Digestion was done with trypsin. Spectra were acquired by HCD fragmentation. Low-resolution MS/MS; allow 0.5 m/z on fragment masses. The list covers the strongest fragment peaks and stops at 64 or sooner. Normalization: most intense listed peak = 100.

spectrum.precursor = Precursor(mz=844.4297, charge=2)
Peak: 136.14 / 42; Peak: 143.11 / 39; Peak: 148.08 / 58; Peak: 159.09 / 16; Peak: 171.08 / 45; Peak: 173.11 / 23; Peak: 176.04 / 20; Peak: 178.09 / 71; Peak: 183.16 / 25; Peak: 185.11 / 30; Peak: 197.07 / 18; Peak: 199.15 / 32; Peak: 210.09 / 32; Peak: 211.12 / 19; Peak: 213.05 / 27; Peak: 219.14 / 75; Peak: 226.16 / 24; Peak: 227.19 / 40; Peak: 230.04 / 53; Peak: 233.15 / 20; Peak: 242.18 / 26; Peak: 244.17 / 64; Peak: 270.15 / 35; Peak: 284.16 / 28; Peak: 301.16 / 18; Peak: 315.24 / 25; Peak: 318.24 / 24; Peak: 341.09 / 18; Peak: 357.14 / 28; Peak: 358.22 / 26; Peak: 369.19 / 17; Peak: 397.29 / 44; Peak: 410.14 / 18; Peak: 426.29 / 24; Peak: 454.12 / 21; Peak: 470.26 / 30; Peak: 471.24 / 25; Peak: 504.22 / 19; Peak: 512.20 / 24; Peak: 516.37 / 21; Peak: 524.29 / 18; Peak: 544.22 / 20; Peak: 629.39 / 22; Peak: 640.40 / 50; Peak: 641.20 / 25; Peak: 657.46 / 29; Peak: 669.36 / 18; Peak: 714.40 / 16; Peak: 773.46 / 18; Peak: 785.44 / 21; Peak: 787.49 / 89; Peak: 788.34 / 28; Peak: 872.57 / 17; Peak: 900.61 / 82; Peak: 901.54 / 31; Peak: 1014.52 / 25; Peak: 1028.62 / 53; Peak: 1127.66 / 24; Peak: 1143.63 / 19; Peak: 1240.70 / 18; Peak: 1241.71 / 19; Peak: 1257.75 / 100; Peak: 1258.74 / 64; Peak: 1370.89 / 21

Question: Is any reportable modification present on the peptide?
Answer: None.

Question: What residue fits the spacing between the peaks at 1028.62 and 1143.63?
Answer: A residue mass of 115.03, that of aspartate (D), matches the observed gap of 115.01.

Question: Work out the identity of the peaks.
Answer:
148.08: y1
219.14: y2
226.16: b2-H2O
227.19: b2-NH3
244.17: b2
301.16: y3-NH3
318.24: y3
470.26: b4
629.39: b11^2+
640.40: b6
787.49: b7
788.34: b7 M+1
872.57: a8
900.61: b8
901.54: y8
1028.62: b9
1143.63: b10
1240.70: b11-NH3
1257.75: b11
1258.74: b11 M+1
1370.89: b12

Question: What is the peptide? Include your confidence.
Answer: KDPEGLFLQDNIVAE
Est. probability: 0.99
Other possibilities: none in contention

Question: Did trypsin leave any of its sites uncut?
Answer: No cut occurred after K1, so the count is 1.